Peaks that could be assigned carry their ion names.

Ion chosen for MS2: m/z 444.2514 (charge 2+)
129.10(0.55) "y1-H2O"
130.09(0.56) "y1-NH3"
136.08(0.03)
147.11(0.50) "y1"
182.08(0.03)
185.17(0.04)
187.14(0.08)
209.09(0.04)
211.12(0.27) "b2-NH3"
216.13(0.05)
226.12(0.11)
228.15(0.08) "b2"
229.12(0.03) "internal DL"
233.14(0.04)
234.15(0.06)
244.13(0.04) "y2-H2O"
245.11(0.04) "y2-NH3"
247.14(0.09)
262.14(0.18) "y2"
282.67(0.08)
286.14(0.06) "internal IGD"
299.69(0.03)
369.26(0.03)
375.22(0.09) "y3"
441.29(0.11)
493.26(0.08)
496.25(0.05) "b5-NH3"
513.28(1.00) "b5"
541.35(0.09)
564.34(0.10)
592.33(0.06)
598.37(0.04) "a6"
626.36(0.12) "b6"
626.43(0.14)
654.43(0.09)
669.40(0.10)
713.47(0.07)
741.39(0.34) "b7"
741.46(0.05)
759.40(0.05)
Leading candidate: ARIGDLDK, probable, 95%
Mods: none | Mass error: +1.1 ppm | Matched intensity: 71% | Backbone bonds with an ion: 4 of 7 | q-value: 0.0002 | Organism: Mus musculus | Precursor neutral mass: 886.488 Da

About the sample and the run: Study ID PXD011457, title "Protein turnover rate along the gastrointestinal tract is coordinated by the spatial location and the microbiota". Biological source: Mus musculus. The digestion used trypsin. Method used for fragmentation: HCD.